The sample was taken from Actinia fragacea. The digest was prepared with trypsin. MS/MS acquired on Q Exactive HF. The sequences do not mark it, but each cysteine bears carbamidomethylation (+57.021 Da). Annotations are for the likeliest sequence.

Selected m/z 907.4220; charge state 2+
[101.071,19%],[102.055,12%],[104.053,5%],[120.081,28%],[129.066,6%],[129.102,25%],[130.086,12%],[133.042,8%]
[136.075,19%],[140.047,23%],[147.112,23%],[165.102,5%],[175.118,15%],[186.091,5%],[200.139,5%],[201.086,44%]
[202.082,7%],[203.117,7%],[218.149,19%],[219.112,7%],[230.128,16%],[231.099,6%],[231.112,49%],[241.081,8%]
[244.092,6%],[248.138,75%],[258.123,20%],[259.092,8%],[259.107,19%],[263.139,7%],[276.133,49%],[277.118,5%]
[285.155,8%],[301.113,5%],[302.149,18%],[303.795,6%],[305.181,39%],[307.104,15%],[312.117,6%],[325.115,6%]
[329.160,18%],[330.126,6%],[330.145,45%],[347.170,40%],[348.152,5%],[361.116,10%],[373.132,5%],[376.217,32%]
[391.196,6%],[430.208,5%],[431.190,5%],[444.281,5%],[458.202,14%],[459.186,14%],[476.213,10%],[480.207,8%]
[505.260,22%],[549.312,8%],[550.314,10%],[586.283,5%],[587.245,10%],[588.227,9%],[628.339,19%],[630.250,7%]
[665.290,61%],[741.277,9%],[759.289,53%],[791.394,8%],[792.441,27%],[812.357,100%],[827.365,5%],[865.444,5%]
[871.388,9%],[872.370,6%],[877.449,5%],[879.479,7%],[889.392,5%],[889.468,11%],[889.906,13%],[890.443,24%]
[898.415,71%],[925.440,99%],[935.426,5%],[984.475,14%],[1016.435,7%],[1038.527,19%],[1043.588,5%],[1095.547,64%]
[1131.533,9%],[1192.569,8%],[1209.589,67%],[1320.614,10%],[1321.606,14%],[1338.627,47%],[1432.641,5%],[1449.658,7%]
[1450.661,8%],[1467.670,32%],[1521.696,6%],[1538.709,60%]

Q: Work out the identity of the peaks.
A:
ion	m/z
y1 +K	147.112
y2 +A	218.149
y3 +S	305.181
y4 +A	376.217
y5 +E	505.260
y6 +C	665.290
y7 +F	812.357
y8 +L	925.440
y9 +L	1038.527
y10 +G	1095.547
y11 +N	1209.589
y12 +E	1338.627
y13 +E	1467.670
y14 +A	1538.709
b2 +QF	276.133
b3 +A	347.170
b4 +E	476.213
y1-H2O	129.102
y1-NH3	130.086
y2-H2O	200.139
y11-NH3	1192.569
y12-H2O	1320.614
y12-NH3	1321.606
y13-H2O	1449.658
b2-H2O	258.123
b2-NH3	259.107
b3-H2O	329.160
b3-NH3	330.145
b4-H2O	458.202
b4-NH3	459.186
b5-H2O	587.245
b5-NH3	588.227
b7-NH3	759.289
b8-H2O	871.388
b8-NH3	872.370
b9-H2O	984.475
b10-H2O	1131.533
a1	101.071
a2	248.138
precursor-H2O++	898.415
int AE	201.086
int FA	219.112
int EE-CO	231.099
int EE-H2O	241.081
int EN	244.092
int EE	259.092
int NGL	285.155
int ENG	301.113
int AEE-H2O	312.117
int AEE	330.126
int FAE	348.152
int CEA	361.116
int EEN	373.132
imm. E	102.055
imm. F	120.081
imm. C(cam)	133.042
y13-H2O isotope	1450.661

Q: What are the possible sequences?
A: QFAEENGLLFCEASAK (99%)

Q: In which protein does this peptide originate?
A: Ras-related protein Rab-14 (LOC116303766, A0A6P8ISB9, Actinia tenebrosa), residues 142 to 157.

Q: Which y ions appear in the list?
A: y1, y2, y3, y4, y5, y6, y7, y8, y9, y10, y11, y12, y13 and y14.

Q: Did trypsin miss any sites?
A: No missed cleavages.